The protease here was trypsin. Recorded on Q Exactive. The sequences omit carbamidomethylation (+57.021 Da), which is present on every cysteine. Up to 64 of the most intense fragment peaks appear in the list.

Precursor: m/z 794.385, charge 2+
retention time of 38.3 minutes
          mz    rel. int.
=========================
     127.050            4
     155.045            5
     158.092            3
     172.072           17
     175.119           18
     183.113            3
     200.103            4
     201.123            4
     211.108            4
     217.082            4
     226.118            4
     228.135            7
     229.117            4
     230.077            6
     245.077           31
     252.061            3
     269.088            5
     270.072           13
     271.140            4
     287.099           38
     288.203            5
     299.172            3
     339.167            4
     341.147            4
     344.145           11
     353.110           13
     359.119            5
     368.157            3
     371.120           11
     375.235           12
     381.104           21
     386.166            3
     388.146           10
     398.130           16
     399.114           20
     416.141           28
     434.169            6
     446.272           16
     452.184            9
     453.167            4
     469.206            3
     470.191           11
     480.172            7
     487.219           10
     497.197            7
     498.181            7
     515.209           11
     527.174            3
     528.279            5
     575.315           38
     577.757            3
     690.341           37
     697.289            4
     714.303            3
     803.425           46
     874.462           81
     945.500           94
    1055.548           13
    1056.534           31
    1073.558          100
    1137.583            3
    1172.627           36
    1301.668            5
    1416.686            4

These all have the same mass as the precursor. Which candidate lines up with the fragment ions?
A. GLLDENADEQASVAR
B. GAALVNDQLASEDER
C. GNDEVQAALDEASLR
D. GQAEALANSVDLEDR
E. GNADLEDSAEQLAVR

GNDEVQAALDEASLR, labeled C.

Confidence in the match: very strong, 99%
Fragment annotation: b2-NH3+ (155.05), y1-NH3+ (158.09), b2+ (172.07), y1+ (175.12), internal SL-H2O (183.11), internal QA (200.10), internal SL (201.12), internal EV-H2O (211.11), internal DE-CO (217.08), internal VQ (228.14), internal EV (229.12), internal ND (230.08), internal DE (245.08), b3-H2O+ (269.09), b3-NH3+ (270.07), internal QAA (271.14), b3+ (287.10), y2+ (288.20), internal VQA (299.17), internal DEV (344.15), internal NDE (359.12), y3+ (375.24), a4+ (388.15), b4-H2O+ (398.13), b4-NH3+ (399.11), b4+ (416.14), y4+ (446.27), b5-H2O+ (497.20), b5-NH3+ (498.18), b5+ (515.21), y10-H2O++ (528.28), y5+ (575.32), y6+ (690.34), b7+ (714.30), y7+ (803.43), y8+ (874.46), y9+ (945.50), y10-H2O+ (1055.55), y10-NH3+ (1056.53), y10+ (1073.56), y11+ (1172.63), y12+ (1301.67), y13+ (1416.69)